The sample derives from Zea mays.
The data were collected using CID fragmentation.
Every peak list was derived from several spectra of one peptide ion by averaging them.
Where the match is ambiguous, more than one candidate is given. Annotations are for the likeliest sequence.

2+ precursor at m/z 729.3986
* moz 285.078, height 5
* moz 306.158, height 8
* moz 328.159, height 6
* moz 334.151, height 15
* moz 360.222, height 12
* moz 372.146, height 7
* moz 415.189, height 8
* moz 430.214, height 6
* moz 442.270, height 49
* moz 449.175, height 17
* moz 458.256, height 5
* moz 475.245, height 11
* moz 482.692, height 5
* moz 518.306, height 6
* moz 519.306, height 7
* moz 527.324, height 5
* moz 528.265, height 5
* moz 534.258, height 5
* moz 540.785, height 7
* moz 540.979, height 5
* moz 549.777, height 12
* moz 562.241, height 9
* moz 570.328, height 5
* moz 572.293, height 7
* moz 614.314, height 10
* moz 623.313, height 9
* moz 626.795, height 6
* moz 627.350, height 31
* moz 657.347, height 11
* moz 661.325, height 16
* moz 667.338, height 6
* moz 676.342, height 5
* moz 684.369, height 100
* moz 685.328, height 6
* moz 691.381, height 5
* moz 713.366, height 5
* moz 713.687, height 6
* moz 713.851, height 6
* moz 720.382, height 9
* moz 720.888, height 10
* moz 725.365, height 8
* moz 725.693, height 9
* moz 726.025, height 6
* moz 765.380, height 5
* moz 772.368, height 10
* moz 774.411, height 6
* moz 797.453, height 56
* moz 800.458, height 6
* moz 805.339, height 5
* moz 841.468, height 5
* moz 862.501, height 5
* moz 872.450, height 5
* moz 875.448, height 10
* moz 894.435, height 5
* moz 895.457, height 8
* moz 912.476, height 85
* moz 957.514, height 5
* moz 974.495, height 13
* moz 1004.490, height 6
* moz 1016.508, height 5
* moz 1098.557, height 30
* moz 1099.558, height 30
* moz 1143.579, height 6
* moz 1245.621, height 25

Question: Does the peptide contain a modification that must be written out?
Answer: No, none to report.

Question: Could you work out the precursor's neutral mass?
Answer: With 1.00728 as the proton mass, (m/z − 1.00728) × 2 = 1456.783 Da.

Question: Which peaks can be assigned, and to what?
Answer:
- y4, 442.270
- y5, 570.328
- y6, 627.350
- y7, 684.369
- y8, 797.453
- y9, 912.476
- y10, 1098.557
- y10 2+, 549.777
- y11, 1245.621
- y11 2+, 623.313
- b3, 360.222
- b5, 661.325
- b6, 774.411
- b9, 1016.508
- y7-NH3, 667.338
- y9-NH3, 895.457
- y11-H2O 2+, 614.314
- prec-H2O 2+, 720.382
- internal FW-CO, 306.158
- internal FW, 334.151
- internal WDL, 415.189
- internal FWD, 449.175
- prec-H2O 2+ M+1, 720.888
- y10 M+1, 1099.558

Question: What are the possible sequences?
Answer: LVFWDLGGQPGLR
Estimated probability: 0.99

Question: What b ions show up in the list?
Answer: b3, b5, b6 and b9.

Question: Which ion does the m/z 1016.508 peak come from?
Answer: The peak at m/z 1016.508 belongs to b9, i.e. the first 9 residues (LVFWDLGGQ), charge 1+.